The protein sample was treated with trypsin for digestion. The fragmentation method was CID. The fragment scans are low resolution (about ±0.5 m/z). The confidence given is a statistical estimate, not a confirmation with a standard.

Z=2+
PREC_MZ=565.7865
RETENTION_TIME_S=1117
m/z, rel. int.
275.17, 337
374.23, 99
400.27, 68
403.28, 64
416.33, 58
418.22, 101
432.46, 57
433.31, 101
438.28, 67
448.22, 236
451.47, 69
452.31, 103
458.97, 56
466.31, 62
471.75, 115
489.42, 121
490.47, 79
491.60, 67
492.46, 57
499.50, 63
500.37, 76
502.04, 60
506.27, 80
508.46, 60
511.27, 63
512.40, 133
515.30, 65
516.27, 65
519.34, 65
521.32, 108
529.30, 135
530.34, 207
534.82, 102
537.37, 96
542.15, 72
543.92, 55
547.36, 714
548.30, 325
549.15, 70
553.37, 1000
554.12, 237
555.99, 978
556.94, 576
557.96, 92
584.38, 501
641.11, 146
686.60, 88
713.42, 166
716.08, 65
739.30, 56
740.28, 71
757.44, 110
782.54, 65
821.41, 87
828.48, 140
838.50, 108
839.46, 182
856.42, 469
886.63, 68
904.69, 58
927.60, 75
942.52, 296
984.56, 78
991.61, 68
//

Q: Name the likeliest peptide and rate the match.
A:
1. TSNDEPLVKGA: firm

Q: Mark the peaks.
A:
275.17 y3 or a3
374.23 y4
400.27 b4-H2O
418.22 b4
471.75 y9 2+
515.30 y10 2+
521.32 b10 2+
529.30 b5-H2O
547.36 b5
548.30 b5 iso1
584.38 y6
713.42 y7
739.30 b7-H2O
740.28 b7-NH3
757.44 b7
828.48 y8
838.50 b8-H2O
839.46 b8-NH3
856.42 b8
942.52 y9
984.56 b9

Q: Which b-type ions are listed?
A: b4, b5, b7, b8, b9 and b10.

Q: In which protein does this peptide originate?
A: Bifunctional protein PyrR (pyrR, P39765), residues 80 to 90.